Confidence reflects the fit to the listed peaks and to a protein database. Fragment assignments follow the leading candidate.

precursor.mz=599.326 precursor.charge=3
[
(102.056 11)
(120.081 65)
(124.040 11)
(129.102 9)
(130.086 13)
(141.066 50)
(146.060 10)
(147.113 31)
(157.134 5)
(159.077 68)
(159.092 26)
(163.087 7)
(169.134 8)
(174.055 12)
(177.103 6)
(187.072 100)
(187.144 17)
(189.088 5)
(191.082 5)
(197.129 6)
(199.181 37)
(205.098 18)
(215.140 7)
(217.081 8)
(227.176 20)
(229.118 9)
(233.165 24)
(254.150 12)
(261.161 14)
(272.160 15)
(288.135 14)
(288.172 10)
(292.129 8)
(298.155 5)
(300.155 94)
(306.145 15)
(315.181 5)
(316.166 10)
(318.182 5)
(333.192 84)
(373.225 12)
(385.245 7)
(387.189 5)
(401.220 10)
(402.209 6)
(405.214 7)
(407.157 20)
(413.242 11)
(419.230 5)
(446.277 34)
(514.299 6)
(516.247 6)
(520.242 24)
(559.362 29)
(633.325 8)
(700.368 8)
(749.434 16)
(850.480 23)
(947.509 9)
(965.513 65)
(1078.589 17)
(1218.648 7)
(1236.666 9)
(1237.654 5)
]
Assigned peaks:
147.113: y1
333.192: y2
446.277: y3
559.362: y4
749.434: y5
850.480: y6
965.513: y7
1078.589: y8
1236.666: y10
187.072: b2
300.155: b3
413.242: b4
129.102: y1-H2O
130.086: y1-NH3
315.181: y2-H2O
316.166: y2-NH3
947.509: y7-H2O
1218.648: y10-H2O
700.368: b7-H2O
159.077: a2
272.160: a3
385.245: a4
177.103: int. FG-CO
187.144: int. TI-CO
189.088: int. DT-CO
197.129: int. TI-H2O
199.181: int. LL-CO
205.098: int. FG
215.140: int. TI
217.081: int. DT
227.176: int. LL
229.118: int. ID
233.165: int. LF-CO
261.161: int. LF
288.135: int. FGT-H2O
292.129: int. TW(kyn)
306.145: int. FGT
318.182: int. LFG
387.189: int. GTID
405.214: int. TW(kyn)L
407.157: int. DTW(kyn)
419.230: int. LFGT
520.242: int. IDTW(kyn)
102.056: immonium E
120.081: immonium F
159.092: immonium W
First choice: GELLFGTIDTW(kyn)LIWK
Chance of being right: 90%
Modifications: oxidation to kynurenine on W11
Elemental formula: C87H130N18O23
Monoisotopic mass: 1794.9556 Da
Share of listed intensity explained: 85%
Protein match: Glycerol kinase (glpK, P18157)
Observed mass: 1794.956 Da
Residues the ladder does not order: G1-E2, G6-T7

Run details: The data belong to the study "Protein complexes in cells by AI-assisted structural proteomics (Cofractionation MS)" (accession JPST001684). Sample source (organism): Bacillus subtilis subsp. subtilis str. 168. Sample conditions: strain: 168. Protease: trypsin. Spectra from Q Exactive.